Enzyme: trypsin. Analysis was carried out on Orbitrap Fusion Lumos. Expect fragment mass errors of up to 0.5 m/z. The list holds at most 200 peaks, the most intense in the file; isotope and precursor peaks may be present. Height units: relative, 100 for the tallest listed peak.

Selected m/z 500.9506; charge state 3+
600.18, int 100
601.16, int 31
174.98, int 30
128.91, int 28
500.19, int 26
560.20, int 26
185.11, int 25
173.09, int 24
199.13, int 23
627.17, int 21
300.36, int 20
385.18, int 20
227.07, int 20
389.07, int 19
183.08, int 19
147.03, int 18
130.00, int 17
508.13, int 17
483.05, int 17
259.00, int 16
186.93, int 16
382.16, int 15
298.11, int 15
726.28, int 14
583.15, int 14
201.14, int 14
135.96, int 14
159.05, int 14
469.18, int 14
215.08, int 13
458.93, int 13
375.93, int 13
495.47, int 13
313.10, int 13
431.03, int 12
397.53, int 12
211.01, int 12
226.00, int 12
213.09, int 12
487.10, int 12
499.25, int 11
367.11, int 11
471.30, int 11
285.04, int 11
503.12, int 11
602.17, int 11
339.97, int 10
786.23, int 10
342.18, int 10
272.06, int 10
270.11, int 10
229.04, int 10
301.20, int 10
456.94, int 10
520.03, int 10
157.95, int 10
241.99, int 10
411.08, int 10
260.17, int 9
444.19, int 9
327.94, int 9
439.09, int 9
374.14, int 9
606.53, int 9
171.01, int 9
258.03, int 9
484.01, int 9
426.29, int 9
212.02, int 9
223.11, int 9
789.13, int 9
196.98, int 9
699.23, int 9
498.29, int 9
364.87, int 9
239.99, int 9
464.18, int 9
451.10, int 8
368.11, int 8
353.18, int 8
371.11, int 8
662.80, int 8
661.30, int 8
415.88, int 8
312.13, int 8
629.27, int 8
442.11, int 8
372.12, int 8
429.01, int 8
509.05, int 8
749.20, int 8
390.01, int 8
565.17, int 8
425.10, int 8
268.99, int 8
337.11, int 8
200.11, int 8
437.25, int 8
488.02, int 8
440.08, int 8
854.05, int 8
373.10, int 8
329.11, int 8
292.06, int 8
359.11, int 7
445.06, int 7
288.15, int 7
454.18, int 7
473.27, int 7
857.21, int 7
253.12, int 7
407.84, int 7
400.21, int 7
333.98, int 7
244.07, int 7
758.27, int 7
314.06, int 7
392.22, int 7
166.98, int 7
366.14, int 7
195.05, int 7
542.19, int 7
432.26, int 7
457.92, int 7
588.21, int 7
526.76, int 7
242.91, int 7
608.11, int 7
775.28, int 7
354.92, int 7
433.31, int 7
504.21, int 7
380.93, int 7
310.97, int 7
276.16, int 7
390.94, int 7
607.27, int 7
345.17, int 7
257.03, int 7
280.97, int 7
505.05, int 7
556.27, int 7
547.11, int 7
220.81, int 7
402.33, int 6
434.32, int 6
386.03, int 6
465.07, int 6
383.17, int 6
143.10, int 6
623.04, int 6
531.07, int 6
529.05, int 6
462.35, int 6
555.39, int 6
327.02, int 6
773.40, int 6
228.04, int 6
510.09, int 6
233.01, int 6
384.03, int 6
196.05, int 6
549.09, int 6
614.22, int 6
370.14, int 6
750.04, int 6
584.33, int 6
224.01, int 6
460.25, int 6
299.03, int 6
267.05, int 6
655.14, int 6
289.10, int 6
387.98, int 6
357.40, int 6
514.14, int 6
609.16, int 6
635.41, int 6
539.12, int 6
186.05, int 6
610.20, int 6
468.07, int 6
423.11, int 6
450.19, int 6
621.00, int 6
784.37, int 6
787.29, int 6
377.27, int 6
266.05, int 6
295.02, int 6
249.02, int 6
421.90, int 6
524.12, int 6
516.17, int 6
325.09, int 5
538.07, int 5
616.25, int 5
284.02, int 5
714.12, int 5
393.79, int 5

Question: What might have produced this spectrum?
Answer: LLASSTAASVPNTLR
Confidence: very high

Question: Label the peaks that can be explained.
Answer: y1 = 174.98, y2 = 288.15, y3 = 389.07, y4 = 503.12, y5 = 600.18, y6 = 699.23, b2 = 227.07, b3 = 298.11, b4 = 385.18, b10^2 = 451.10, y3-H2O = 371.11, b4-H2O = 367.11, a3 or y2-H2O = 270.11, b4 M+1 = 386.03, y5 M+1 = 601.16

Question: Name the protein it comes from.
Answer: Sialoadhesin (SIGLEC1, Q9BZZ2), residues 1211 to 1225.

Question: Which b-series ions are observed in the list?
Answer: b2, b3, b4 and b10.